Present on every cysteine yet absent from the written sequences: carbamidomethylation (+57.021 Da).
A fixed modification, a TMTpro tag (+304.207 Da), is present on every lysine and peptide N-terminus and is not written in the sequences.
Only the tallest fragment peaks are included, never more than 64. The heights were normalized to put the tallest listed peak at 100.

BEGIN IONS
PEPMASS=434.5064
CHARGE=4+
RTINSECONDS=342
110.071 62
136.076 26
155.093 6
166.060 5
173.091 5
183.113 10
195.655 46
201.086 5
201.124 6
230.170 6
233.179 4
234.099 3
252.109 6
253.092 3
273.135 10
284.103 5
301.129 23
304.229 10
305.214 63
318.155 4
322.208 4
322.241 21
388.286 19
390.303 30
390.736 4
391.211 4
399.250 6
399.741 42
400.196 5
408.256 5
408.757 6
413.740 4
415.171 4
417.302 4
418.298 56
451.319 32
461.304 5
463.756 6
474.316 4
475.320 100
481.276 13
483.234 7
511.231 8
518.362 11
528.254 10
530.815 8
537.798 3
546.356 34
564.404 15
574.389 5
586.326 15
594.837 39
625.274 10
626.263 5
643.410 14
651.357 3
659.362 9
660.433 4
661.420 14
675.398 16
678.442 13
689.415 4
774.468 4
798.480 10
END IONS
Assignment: IGAEVYHN[Ammonia-loss]LK
Conf.: more likely than not
Labelled peaks: 110.071 -> imm. H, 136.076 -> imm. Y, 173.091 -> int(AE-CO), 201.086 -> int(AE), 273.135 -> int(YH-CO), 301.129 -> int(YH), 305.214 -> intact tag, 390.303 -> a1, 399.741 -> y4++, 400.196 -> int(VYH), 418.298 -> b1, 451.319 -> y1, 475.320 -> b2, 481.276 -> y5++, 511.231 -> int(YHN[Ammonia-loss]L), 518.362 -> a3, 537.798 -> b7++, 546.356 -> b3, 564.404 -> y2, 586.326 -> y7-H2O++, 643.410 -> y3-H2O, 659.362 -> y9++, 661.420 -> y3, 675.398 -> b4, 774.468 -> b5, 798.480 -> y4

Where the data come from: Taxonomy: Homo sapiens. Sample details: run type: fraction series; material: spinal cord tissue; extract: high-pH reversed-phase peptide fraction; fraction: 05. Proteins were subjected to digestion with trypsin. Acquisition details: instrument Orbitrap Astral, fragmentation HCD.